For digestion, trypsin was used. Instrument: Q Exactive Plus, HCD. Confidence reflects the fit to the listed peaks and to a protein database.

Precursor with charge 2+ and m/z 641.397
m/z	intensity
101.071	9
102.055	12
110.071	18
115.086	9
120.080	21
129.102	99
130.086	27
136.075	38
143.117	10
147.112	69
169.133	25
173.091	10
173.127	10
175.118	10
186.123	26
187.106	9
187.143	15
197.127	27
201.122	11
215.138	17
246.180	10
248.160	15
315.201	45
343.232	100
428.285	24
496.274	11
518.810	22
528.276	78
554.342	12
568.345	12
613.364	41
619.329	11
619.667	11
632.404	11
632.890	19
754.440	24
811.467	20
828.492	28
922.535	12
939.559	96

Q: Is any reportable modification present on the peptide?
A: No.

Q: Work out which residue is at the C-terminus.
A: K = lysine.

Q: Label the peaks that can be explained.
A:
147.11  y1 +K
246.18  y2 +V
343.23  y3 +P
528.28  b4
754.44  b6 +LL
811.47  b7 +G
939.56  b8 +K
518.81  b9 2+ +P
568.35  b10 2+ +V
129.10  y1-H2O
130.09  y1-NH3
554.34  y10-H2O 2+
922.54  b8-NH3
632.89  prec-NH3 2+
169.13  int(PV-CO)
186.12  int(GK)
197.13  int(PV)
102.06  Imm-E

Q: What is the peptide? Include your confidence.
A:
#1 RLEELLGKPVK	99%

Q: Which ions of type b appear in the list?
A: b4, b6, b7, b8, b9 and b10.